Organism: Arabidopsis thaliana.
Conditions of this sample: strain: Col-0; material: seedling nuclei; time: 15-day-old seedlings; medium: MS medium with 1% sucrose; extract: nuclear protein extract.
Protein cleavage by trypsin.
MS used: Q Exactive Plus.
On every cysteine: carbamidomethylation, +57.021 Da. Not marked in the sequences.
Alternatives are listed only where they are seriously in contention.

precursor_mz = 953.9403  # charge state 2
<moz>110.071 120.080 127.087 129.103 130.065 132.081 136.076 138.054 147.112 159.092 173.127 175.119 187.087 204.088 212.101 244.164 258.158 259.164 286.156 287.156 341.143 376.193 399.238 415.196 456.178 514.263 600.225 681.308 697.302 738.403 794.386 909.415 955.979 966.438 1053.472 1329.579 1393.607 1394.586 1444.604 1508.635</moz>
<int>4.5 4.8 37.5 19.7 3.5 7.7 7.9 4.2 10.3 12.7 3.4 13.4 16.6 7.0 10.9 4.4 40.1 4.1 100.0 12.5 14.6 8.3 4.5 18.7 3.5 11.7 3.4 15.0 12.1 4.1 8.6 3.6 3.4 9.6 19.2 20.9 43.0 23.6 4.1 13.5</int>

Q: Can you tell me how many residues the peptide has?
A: Residue count: 17.

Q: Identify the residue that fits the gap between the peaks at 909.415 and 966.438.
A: Peak-to-peak difference 57.023; matches glycine (G), residue mass 57.021.

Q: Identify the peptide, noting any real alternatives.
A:
1. VWLDPNESGDISM[Oxidation]ANSR (prob. 90%)

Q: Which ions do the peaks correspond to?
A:
159.09	W immonium
175.12	y1
258.16	a2
286.16	b2
376.19	y3
399.24	b3
415.20	WLD internal
456.18	DPNE internal
514.26	b4
600.23	PNESGD internal
681.31	y6
697.30	y13²⁺
794.39	y7
909.42	y8
966.44	y9
1053.47	y10
1393.61	y13
1508.64	y14

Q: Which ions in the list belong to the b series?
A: b2, b3 and b4.

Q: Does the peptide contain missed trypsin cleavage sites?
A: No missed sites.

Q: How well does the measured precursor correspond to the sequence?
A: Theoretical m/z 953.9336; mass error +7.0 ppm.